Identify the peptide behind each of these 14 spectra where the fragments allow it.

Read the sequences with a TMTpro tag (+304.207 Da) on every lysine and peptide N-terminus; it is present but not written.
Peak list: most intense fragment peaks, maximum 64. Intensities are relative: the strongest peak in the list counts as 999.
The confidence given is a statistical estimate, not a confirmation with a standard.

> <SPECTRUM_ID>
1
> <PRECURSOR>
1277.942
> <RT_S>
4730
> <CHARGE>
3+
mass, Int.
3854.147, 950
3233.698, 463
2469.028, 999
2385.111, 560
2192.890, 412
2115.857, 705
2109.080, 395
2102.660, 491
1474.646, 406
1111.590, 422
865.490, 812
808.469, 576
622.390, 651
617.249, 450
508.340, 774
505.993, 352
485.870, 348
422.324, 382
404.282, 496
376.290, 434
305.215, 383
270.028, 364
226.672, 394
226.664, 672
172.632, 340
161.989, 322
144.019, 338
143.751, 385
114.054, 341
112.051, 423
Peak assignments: 508.340 = y2 +GK, 1111.590 = y7, 404.282 = b1 +V, 622.390 = b3 +FA, 808.469 = b4 +W, 865.490 = b5 +G, 1474.646 = y24-NH3^2+, 376.290 = a1, 305.215 = cleaved tag
Top candidate: VFAWGMGTNYQLGTGQDEDAWSPVEMM(+15.99)GK isolated at M+2
Confidence: 0.35
Close rivals: VFAWGMGTNYQLGTGQDEDAWSPVEM(+15.99)MGK isolated at M+2 (prob. 0.20)

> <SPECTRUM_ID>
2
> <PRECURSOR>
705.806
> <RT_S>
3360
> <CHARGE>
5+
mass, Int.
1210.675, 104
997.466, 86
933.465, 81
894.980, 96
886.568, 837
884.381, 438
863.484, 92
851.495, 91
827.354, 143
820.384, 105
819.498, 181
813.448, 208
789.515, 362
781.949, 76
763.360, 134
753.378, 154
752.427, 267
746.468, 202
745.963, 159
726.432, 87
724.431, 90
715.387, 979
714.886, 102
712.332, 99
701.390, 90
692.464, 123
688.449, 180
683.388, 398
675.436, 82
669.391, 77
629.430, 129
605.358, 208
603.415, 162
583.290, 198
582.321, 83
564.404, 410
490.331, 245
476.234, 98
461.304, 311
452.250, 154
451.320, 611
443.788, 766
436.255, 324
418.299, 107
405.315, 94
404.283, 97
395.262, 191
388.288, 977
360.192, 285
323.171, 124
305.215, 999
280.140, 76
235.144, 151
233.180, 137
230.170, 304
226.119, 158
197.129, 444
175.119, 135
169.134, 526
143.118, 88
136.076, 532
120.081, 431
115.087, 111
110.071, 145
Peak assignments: 451.320 = y1 +K, 564.404 = y2 +L, 692.464 = y3 +Q, 789.515 = y4 +P, 395.262 = y4^2+, 886.568 = y5 +P, 443.788 = y5^2+, 688.449 = y7^2+ +GK, 745.963 = y8^2+ +D, 819.498 = y9^2+ +F, 436.255 = b1 +M, 583.290 = b2 +M(+15.99), 712.332 = b3 +E, 827.354 = b4 +N(+0.98), 884.381 = b5 +G, 997.466 = b6 +I, 715.387 = b7^2+ +K, 813.448 = b9^2+ +PV, 894.980 = b10^2+ +Y, 675.436 = y3-NH3, 763.360 = b4-CH4SO, 820.384 = b5-CH4SO, 933.465 = b6-CH4SO, 169.134 = int PV-CO, 197.129 = int PV, 226.119 = int PQ, 323.171 = int PPQ, 360.192 = int PVY, 490.331 = int GK, 603.415 = int GIK, 605.358 = int DGK, 629.430 = int KPV, 752.427 = int FDGK, 120.081 = imm F, 136.076 = imm Y, 305.215 = cleaved tag, 746.468 = y8^2+ isotope
Top candidate: MM(+15.99)EN(+0.98)GIKPVYVFDGKPPQLK
Confidence: 0.60
Close rivals: M(+15.99)MEN(+0.98)GIKPVYVFDGKPPQLK (prob. 0.35)

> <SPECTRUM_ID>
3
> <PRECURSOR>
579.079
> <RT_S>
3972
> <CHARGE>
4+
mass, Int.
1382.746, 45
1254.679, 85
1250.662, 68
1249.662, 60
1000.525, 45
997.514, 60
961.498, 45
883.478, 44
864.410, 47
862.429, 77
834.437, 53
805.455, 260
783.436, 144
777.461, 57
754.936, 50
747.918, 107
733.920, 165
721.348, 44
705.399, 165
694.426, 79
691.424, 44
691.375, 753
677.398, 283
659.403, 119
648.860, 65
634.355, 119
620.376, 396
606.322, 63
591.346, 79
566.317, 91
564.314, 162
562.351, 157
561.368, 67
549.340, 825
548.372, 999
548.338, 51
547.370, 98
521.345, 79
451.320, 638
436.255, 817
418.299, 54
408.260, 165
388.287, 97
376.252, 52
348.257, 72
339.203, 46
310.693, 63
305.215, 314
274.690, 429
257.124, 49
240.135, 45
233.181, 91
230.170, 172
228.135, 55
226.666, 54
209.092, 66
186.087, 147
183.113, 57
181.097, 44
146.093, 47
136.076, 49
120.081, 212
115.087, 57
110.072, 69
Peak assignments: 451.320 = y1 +K, 548.372 = y2 +P, 274.690 = y2^2+, 648.860 = y9^2+, 705.399 = y10^2+ +L, 754.936 = y11^2+ +V, 436.255 = b1 +M, 549.340 = b2 +I, 620.376 = b3 +A, 677.398 = b4 +G, 805.455 = b5 +Q, 659.403 = y3-H2O, 408.260 = a1, 521.345 = a2, 777.461 = a5, 186.087 = int GQ, 228.135 = int QV, 257.124 = int AGQ, 305.215 = cleaved tag
Top candidate: MIAGQVLDINLAAEPK with a sodium ion in place of a proton (+21.982 Da); the site is not settled
Confidence: 0.90
Close rivals: none

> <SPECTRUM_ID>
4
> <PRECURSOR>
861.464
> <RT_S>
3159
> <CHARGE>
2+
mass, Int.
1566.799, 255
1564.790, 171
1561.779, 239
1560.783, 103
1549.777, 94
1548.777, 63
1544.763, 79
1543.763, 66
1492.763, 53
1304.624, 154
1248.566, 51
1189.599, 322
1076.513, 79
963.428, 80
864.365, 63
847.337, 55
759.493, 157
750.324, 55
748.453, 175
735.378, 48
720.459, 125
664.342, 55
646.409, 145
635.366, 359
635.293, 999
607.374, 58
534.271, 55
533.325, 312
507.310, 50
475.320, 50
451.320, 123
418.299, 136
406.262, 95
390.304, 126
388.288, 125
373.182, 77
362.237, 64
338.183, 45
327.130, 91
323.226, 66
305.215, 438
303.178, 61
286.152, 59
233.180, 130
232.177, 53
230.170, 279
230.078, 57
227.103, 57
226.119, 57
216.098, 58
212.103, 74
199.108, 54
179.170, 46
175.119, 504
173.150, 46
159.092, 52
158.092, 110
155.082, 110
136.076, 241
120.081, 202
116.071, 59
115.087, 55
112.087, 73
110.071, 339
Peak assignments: 175.119 = y1 +R, 303.178 = y2 +Q, 635.293 = y6, 750.324 = y7 +N(+0.98), 864.365 = y8 +N, 963.428 = y9 +V, 1076.513 = y10 +L, 1189.599 = y11 +I, 1304.624 = y12 +D, 418.299 = b1 +I, 533.325 = b2 +D, 646.409 = b3 +I, 759.493 = b4 +L, 158.092 = y1-NH3, 286.152 = y2-NH3, 373.182 = y3-NH3, 847.337 = y8-NH3, 390.304 = a1, 216.098 = int SQ, 230.078 = int NN(+0.98), 112.087 = imm R-NH3, 305.215 = cleaved tag
Top candidate: IDILVNN(+0.98)GGMSQR
Confidence: 0.99
Close rivals: none

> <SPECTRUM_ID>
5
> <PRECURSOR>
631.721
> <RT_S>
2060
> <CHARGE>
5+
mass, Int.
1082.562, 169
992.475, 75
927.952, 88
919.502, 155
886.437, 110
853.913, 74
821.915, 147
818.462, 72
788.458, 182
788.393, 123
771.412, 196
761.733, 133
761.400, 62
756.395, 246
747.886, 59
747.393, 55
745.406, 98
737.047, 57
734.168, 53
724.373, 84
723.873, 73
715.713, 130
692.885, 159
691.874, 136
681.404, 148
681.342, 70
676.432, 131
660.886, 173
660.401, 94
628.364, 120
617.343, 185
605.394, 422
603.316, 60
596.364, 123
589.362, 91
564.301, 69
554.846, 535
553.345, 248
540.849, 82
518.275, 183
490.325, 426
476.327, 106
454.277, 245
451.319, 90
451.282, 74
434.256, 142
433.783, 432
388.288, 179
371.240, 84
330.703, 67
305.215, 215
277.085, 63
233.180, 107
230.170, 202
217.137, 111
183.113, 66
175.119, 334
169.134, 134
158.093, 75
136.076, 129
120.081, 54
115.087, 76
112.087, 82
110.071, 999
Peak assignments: 175.119 = y1 +R, 681.342 = y5, 434.256 = b1 +E, 433.783 = b2^2+ +K, 490.325 = b3^2+ +L, 554.846 = b4^2+ +E, 628.364 = b5^2+ +M(+15.99), 692.885 = b6^2+ +E, 737.047 = b13^3+, 158.093 = y1-NH3, 110.071 = imm H, 112.087 = imm R-NH3, 305.215 = cleaved tag
Top candidate: EKLEM(+15.99)EMEAARHEHQVM(+31.99)LMR
Confidence: 0.25
Close rivals: EKLEM(+15.99)EMEAARHEHQVMLM(+31.99)R (prob. 0.15)

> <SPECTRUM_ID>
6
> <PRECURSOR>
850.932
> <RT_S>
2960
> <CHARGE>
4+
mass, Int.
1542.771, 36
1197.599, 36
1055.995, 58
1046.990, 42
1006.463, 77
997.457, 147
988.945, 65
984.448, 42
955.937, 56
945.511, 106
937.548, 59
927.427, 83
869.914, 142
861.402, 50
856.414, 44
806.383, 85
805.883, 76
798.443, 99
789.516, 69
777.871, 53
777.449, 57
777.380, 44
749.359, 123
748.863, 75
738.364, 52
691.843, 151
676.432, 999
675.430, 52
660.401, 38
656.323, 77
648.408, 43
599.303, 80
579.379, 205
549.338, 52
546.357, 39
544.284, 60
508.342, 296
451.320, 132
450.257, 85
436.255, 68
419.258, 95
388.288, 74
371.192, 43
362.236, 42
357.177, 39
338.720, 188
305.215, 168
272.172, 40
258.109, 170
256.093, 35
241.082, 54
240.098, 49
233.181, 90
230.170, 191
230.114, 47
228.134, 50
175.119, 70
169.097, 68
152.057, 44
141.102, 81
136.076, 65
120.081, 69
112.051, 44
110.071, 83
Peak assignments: 451.320 = y1 +K, 508.342 = y2 +G, 579.379 = y3 +A, 676.432 = y4 +P, 338.720 = y4^2+, 789.516 = y5 +I, 362.236 = b1 +G, 419.258 = b2 +G, 798.443 = b6, 945.511 = b7 +F, 1197.599 = b9 +HD, 599.303 = b9^2+, 656.323 = b10^2+ +N, 691.843 = b11^2+ +A, 748.863 = b12^2+ +N, 777.380 = b13^2+ +G, 805.883 = b14^2+ +G, 869.914 = b15^2+ +Q, 927.427 = b16^2+ +N(+0.98), 955.937 = b17^2+ +G, 1006.463 = b18^2+ +T, 1055.995 = b19^2+ +V, 861.402 = b15-NH3^2+, 997.457 = b18-H2O^2+, 1046.990 = b19-H2O^2+, 141.102 = int PA-CO, 169.097 = int PA, 228.134 = int VQ, 230.114 = int QE-CO, 240.098 = int QE-H2O, 258.109 = int QE, 357.177 = int VQE, 371.192 = int QEI, 110.071 = imm H, 120.081 = imm F, 305.215 = cleaved tag, 749.359 = b12^2+ isotope, 806.383 = b14^2+ isotope
Top candidate: GGPPGQFHDNANGGQN(+0.98)GTVQEIMIPAGK
Confidence: 0.95
Close rivals: none

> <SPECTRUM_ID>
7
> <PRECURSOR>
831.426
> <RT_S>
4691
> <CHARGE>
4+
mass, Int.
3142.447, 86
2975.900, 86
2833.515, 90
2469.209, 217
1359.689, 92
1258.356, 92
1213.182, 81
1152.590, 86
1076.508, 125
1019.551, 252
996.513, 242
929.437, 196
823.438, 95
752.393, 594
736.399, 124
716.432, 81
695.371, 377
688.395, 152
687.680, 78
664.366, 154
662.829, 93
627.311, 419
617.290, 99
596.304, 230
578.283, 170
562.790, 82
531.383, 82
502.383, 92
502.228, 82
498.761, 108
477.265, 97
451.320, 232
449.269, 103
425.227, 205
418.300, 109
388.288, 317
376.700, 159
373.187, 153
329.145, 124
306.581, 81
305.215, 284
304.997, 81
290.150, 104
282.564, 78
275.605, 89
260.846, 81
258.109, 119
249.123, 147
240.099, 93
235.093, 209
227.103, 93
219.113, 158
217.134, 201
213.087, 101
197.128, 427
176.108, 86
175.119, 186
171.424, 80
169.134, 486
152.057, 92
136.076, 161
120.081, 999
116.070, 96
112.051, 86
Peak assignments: 235.093 = y2 +TD, 578.283 = y5 +PVF, 449.269 = b2 +GS, 596.304 = b3 +M(+15.99), 695.371 = b4 +V, 752.393 = b5 +G, 996.513 = b7 +PF, 688.395 = b5-CH4SO, 290.150 = int AAF, 329.145 = int QEA, 373.187 = int PFQ, 502.228 = int PFQE, 736.399 = int GMDK, 120.081 = imm F, 305.215 = cleaved tag
Top candidate: GSM(+15.99)VGPFQEAAFALPVSGMDKPVFTD
Confidence: 0.90
Close rivals: none

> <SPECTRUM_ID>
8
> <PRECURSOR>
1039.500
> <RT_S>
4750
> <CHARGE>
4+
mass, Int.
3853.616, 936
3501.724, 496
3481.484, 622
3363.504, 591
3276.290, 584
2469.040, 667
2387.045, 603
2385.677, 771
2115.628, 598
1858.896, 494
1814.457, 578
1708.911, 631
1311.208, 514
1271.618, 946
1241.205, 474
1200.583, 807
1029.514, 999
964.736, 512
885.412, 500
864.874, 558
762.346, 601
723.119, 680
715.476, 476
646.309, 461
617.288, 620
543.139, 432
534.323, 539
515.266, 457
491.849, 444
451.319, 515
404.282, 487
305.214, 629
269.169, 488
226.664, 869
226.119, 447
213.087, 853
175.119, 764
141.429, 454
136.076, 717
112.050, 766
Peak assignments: 175.119 = y1 +R, 1029.514 = y8, 515.266 = y8^2+, 1200.583 = y10 +GN, 1271.618 = y11 +A, 885.412 = b5, 305.214 = cleaved tag
Top candidate: SMM(+15.99)QSLSQNPDLAAQMMLNNPLFAGNPQLQEQMR isolated at M+1
Confidence: 0.35
Close rivals: SM(+15.99)MQSLSQNPDLAAQMMLNNPLFAGNPQLQEQMR isolated at M+1 (prob. 0.25)

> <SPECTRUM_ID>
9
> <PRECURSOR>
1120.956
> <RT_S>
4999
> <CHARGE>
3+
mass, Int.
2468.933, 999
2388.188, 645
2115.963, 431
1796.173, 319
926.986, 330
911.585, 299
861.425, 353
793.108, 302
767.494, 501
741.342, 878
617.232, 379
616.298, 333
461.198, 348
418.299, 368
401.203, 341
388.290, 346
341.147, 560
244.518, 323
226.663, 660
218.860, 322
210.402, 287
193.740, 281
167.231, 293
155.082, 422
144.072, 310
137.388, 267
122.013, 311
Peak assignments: 401.203 = y4, 741.342 = y8, 418.299 = b1 +I, 767.494 = b8^2+
Top candidate: ITKLDQILLN(+0.98)GNNITM(+15.99)LVPGGEGPEV
Confidence: 0.40
Close rivals: ITKLDQILLNGN(+0.98)NITM(+15.99)LVPGGEGPEV (prob. 0.05); ITKLDQILLNGNNITM(+15.99)LVPGGEGPEV isolated at M+1 (prob. 0.05); ITKLDQILLNGNN(+0.98)ITM(+15.99)LVPGGEGPEV (prob. 0.05)

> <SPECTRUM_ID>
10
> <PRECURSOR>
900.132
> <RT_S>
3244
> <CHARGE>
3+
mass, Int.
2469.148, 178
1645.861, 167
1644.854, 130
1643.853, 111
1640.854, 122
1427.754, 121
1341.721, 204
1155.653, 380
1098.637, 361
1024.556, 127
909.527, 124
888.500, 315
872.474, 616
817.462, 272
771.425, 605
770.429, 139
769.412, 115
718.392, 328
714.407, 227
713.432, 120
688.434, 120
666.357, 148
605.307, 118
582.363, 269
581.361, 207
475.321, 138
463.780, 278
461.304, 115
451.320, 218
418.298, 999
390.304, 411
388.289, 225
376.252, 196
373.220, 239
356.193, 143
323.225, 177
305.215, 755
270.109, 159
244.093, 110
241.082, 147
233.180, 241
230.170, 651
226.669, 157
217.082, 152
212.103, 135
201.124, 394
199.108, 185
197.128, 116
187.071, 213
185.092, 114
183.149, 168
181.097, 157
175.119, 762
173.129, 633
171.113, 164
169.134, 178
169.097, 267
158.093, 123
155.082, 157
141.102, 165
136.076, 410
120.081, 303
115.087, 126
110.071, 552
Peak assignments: 175.119 = y1 +R, 713.432 = y7, 463.780 = y9^2+ +GR, 376.252 = b1 +A, 769.412 = b4 +YET, 158.093 = y1-NH3, 909.527 = y9-NH3, 1024.556 = y10-NH3, 120.081 = imm F, 136.076 = imm Y, 305.215 = cleaved tag
Top candidate: AYETMAGAGVPFSAN(+0.98)GRPLASGIR
Confidence: 0.60
Close rivals: none

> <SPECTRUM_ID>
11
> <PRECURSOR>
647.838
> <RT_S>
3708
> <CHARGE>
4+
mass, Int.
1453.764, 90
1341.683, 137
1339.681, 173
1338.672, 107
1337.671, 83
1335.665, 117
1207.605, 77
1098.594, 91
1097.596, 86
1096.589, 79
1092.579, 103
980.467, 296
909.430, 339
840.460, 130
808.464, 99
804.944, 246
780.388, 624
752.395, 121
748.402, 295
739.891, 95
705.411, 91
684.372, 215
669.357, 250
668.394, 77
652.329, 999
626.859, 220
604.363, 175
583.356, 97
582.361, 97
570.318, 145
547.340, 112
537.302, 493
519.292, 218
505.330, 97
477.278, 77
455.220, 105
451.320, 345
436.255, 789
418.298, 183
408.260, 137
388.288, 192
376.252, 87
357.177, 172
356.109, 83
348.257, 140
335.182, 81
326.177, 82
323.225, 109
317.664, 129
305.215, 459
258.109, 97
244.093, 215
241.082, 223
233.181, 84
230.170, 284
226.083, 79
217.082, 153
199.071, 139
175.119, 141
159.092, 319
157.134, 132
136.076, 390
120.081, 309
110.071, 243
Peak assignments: 451.320 = y1 +K, 477.278 = y4^2+ +QW(+31.99)R, 570.318 = y5^2+ +W, 626.859 = y6^2+ +L, 684.372 = y7^2+ +D, 748.402 = y8^2+ +Q, 804.944 = y9^2+ +I, 840.460 = y10^2+ +A, 436.255 = b1 +M, 537.302 = b2 +T, 652.329 = b3 +D, 780.388 = b4 +Q, 909.430 = b5 +E, 980.467 = b6 +A, 808.464 = y3-NH3, 739.891 = y8-NH3^2+, 519.292 = b2-H2O, 408.260 = a1, 752.395 = a4, 199.071 = int TD-H2O, 217.082 = int TD, 244.093 = int DQ, 258.109 = int QE, 357.177 = int IQD, 159.092 = imm W, 305.215 = cleaved tag
Top candidate: MTDQEAIQDLWQW(+31.99)RK
Confidence: 0.85
Close rivals: none

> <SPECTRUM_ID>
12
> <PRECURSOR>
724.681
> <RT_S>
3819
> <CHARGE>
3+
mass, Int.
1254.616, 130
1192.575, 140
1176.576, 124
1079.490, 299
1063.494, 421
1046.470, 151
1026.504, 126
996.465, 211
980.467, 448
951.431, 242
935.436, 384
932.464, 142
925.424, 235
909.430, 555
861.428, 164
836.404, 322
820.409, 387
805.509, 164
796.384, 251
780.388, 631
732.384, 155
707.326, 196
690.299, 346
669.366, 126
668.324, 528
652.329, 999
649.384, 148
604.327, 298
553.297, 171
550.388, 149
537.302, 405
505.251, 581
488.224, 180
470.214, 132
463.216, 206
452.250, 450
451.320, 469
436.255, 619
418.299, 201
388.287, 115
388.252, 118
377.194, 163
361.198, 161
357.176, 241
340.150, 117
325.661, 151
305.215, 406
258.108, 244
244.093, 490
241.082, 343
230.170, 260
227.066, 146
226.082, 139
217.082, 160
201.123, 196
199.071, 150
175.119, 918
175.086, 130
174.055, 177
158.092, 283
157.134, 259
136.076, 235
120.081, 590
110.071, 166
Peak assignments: 175.119 = y1 +R, 361.198 = y2 +W, 707.326 = y4 +W(+31.99)Q, 820.409 = y5 +L, 935.436 = y6 +D, 1063.494 = y7 +Q, 1176.576 = y8 +I, 452.250 = b1 +M(+15.99), 553.297 = b2 +T, 668.324 = b3 +D, 796.384 = b4 +Q, 925.424 = b5 +E, 996.465 = b6 +A, 158.092 = y1-NH3, 690.299 = y4-NH3, 1046.470 = y7-NH3, 604.327 = b3-CH4SO, 732.384 = b4-CH4SO, 861.428 = b5-CH4SO, 932.464 = b6-CH4SO, 357.176 = int IQD, 305.215 = cleaved tag
Top candidate: M(+15.99)TDQEAIQDLW(+31.99)QWR
Confidence: 0.85
Close rivals: M(+15.99)TDQEAIQDLWQW(+31.99)R (prob. 0.05)

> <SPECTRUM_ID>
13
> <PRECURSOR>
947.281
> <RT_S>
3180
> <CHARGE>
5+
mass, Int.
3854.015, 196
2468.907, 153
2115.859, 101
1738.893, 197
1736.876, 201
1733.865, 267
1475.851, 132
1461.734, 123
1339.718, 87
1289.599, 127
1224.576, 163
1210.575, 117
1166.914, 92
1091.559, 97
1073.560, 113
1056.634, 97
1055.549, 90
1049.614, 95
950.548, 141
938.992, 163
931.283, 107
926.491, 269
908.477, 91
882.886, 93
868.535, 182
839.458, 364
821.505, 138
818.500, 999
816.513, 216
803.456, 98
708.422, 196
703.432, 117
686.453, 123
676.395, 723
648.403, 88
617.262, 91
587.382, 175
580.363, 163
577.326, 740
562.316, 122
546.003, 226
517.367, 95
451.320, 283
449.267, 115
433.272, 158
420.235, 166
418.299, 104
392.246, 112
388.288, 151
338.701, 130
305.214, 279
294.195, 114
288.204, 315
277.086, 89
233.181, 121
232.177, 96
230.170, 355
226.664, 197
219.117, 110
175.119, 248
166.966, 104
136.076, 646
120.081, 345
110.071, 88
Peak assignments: 451.320 = y1 +K, 580.363 = y2 +E, 708.422 = y3 +Q, 821.505 = y4 +L, 950.548 = y5 +E, 1049.614 = y6 +V, 818.500 = y9^2+ +PGK, 546.003 = y9^3+, 392.246 = b1 +S, 449.267 = b2 +G, 577.326 = b3 +Q, 676.395 = b4 +V, 839.458 = b5 +Y, 926.491 = b6 +S, 1073.560 = b7 +F, 1224.576 = b21^2+, 908.477 = b6-H2O, 1055.549 = b7-H2O, 648.403 = a4, 277.086 = int EM(+15.99), 587.382 = int PGK, 686.453 = int VPGK, 120.081 = imm F, 136.076 = imm Y, 305.214 = cleaved tag
Top candidate: SGQVYSFGCNDEGALGRDTSVEGSEM(+15.99)VPGKVELQEK isolated at M+1
Confidence: 0.85
Close rivals: SGQVYSFGCN(+0.98)DEGALGRDTSVEGSEM(+15.99)VPGKVELQEK (prob. 0.05)

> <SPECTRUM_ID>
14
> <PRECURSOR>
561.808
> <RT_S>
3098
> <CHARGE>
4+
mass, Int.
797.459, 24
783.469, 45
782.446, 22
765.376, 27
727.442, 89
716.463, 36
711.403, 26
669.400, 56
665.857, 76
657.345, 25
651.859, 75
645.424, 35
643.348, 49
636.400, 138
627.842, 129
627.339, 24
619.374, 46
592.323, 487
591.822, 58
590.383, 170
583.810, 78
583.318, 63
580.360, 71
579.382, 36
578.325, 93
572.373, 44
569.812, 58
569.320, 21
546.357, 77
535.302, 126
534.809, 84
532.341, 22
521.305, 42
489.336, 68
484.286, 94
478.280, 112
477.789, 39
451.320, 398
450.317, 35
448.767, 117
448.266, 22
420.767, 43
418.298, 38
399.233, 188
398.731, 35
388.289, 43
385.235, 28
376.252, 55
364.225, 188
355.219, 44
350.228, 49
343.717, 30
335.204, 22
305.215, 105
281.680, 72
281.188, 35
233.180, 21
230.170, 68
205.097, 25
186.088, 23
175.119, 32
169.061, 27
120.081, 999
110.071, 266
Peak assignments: 451.320 = y1 +K, 579.382 = y2 +Q, 636.400 = y3 +G, 783.469 = y4 +F, 376.252 = b1 +A, 489.336 = b2 +I, 590.383 = b3 +T, 727.442 = b4 +H, 364.225 = b4^2+, 420.767 = b5^2+ +L, 478.280 = b6^2+ +N(+0.98), 535.302 = b7^2+ +N, 592.323 = b8^2+ +N, 665.857 = b9^2+ +F, 281.680 = y2-NH3^2+, 619.374 = y3-NH3, 572.373 = b3-H2O, 355.219 = b4-H2O^2+, 583.318 = b8-H2O^2+, 583.810 = b8-NH3^2+, 657.345 = b9-NH3^2+, 186.088 = int GQ, 205.097 = int FG, 110.071 = imm H, 120.081 = imm F, 305.215 = cleaved tag
Top candidate: AITHLN(+0.98)NNFMFGQK
Confidence: 0.35
Close rivals: AITHLNN(+0.98)NFMFGQK (prob. 0.30); AITHLNNN(+0.98)FMFGQK (prob. 0.30)

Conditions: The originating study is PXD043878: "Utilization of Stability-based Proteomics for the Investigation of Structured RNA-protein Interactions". Biological source: Homo sapiens. LNCaP nuclear lysates treated with RNA ligands; SPROX, TPP or triple helix pulldown; iFASP digestion, TMT 16-plex labelling, offline C18 cleanup; LC-MS/MS on Orbitrap Exploris 480. Sample details: strain: LNCaP; material: nuclear lysate. Proteolytic enzyme: trypsin. Precursors were fragmented using HCD; instrument: Orbitrap Exploris 480.